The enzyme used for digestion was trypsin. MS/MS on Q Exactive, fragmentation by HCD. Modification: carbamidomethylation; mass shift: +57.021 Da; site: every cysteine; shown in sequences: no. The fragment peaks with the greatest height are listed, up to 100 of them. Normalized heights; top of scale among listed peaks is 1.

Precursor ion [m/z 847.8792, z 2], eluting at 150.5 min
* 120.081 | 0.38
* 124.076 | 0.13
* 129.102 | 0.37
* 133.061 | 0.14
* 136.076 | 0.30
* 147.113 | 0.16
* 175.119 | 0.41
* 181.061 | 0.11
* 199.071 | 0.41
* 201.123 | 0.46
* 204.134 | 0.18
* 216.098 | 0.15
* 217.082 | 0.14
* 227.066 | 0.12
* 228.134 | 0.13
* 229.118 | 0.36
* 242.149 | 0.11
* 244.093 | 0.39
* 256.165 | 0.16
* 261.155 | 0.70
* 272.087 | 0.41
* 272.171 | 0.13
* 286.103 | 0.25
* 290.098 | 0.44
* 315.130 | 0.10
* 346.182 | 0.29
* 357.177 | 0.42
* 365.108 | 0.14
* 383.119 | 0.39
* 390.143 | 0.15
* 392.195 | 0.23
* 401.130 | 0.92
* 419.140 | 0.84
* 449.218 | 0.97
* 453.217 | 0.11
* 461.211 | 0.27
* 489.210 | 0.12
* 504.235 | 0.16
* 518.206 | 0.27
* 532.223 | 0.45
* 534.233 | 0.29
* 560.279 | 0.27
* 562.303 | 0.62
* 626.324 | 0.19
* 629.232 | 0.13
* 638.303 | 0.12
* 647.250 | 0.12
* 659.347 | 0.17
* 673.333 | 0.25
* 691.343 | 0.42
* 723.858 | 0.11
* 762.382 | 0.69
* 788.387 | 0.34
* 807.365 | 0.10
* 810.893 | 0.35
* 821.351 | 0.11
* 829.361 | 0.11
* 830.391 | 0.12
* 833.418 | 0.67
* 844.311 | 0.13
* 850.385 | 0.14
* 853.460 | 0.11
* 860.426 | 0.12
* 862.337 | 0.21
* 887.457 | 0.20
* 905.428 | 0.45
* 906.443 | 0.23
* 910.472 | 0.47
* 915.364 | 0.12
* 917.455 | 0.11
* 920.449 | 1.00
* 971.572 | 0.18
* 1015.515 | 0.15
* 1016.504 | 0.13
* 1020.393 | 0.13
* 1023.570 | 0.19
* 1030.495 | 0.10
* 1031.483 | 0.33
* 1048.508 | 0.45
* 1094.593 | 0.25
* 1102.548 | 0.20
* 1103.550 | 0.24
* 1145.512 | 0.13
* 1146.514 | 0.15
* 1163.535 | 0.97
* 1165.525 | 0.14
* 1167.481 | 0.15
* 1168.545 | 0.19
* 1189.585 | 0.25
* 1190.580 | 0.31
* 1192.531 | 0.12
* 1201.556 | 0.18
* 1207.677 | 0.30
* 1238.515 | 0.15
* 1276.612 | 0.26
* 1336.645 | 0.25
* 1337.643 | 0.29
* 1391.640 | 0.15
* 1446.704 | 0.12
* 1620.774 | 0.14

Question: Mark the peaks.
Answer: 147.11 -> y1 +K, 204.13 -> y2 +G, 261.16 -> y3 +G, 392.20 -> y4 +M, 449.22 -> y5 +G, 562.30 -> y6 +L, 691.34 -> y7 +E, 762.38 -> y8 +A, 833.42 -> y9 +A, 920.45 -> y10 +S, 1048.51 -> y11 +Q, 1163.54 -> y12 +D, 1276.61 -> y13 +L, 1391.64 -> y14 +D, 217.08 -> b2 +[+42.0106]-SS, 419.14 -> b4 +SD, 532.22 -> b5 +L, 647.25 -> b6 +D, 862.34 -> b8 +QS, 129.10 -> y1-H2O, 673.33 -> y7-H2O, 1030.50 -> y11-H2O, 1031.48 -> y11-NH3, 1146.51 -> y12-NH3, 199.07 -> b2-H2O, 286.10 -> b3-H2O, 401.13 -> b4-H2O, 915.36 -> b9-H2O, 201.12 -> int DL-CO, 216.10 -> int QS, 229.12 -> int DL, 244.09 -> int DQ, 272.09 -> int SSD-H2O, 290.10 -> int SSD, 357.18 -> int LDQ

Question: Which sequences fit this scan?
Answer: [+42.0106]-SSSDLDQSAAELGMGGK [confident]

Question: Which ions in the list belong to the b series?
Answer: b2, b4, b5, b6 and b8.

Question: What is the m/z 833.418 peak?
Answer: m/z 833.418 is due to y9, that is, the last 9 residues (AAELGMGGK), charge 1+.

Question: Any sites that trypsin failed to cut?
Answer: Zero.

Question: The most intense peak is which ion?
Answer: The signal at m/z 920.449 corresponds to y10, namely the last 10 residues (SAAELGMGGK), charge 1+.